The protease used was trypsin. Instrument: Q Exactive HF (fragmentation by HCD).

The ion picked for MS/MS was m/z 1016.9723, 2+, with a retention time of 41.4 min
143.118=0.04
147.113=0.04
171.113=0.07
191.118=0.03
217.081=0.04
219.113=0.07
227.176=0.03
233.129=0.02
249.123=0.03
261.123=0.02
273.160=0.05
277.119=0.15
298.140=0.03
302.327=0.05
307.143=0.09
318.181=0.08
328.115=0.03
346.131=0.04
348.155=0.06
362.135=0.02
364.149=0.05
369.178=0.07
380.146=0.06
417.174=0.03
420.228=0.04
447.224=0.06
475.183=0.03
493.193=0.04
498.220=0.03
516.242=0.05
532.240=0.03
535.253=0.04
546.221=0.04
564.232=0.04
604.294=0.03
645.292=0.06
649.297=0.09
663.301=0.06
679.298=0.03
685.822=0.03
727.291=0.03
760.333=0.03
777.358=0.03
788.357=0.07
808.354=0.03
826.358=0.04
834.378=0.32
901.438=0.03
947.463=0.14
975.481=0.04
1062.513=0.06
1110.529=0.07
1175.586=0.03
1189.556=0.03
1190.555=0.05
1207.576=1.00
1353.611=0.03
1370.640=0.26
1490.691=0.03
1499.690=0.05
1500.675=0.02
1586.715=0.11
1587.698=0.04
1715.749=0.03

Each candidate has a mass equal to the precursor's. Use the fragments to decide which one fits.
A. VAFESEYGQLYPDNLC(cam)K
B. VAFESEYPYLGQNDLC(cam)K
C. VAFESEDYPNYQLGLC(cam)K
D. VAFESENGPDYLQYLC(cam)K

VAFESEYPYLGQNDLC(cam)K, candidate B. Matched fragment ions of the b and y series: 16 for A, 21 for B, 12 for C and 13 for D.

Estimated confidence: almost certain, 99%
Annotation: 143.118: a2+; 147.113: y1+; 171.113: b2+; 191.118: int AF-CO; 217.081: int ES; 219.113: int AF; 233.129: int YP-CO; 249.123: int FE-CO; 261.123: int YP; 277.119: int FE; 307.143: y2+; 318.181: b3+; 348.155: int AFE; 362.135: int SEY-H2O; 364.149: int FES; 380.146: int SEY; 420.228: y3+; 447.224: b4+; 493.193: int FESE; 516.242: b5-H2O+; 535.253: y4+; 604.294: y10++; 645.292: b6-H2O+; 649.297: y5+; 663.301: b6+; 685.822: y11++; 760.333: y6-NH3+; 777.358: y6+; 808.354: b7-H2O+; 826.358: b7+; 834.378: y7+; 947.463: y8+; 1110.529: y9+; 1189.556: y10-H2O+; 1190.555: y10-NH3+; 1207.576: y10+; 1353.611: y11-NH3+; 1370.640: y11+; 1499.690: y12+; 1586.715: y13+; 1715.749: y14+